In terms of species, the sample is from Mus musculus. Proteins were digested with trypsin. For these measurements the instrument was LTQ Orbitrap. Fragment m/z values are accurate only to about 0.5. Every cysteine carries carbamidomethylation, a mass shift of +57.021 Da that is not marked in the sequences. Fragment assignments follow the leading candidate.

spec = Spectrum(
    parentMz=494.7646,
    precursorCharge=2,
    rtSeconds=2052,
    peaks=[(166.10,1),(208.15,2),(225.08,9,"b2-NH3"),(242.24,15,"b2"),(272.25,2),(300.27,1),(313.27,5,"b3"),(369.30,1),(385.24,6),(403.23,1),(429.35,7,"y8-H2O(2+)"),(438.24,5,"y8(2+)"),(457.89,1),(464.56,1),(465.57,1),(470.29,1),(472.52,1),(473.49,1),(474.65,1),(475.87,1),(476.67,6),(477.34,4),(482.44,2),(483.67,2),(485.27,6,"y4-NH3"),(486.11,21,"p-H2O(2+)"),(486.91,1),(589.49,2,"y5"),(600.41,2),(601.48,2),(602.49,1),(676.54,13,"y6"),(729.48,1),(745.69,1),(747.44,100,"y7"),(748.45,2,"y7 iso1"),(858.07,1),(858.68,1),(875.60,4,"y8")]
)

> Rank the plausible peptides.
IQASSMAFK[Label:13C(6)]
Probability: 99%
Runners-up: none close

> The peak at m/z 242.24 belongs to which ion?
At m/z 242.24 the ion is b2, which denotes the first 2 residues (IQ), charge 1+.

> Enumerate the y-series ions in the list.
y5, y6, y7 and y8.

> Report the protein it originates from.
Transgelin-2 (Tagln2, Q9WVA4), residues 80 to 88.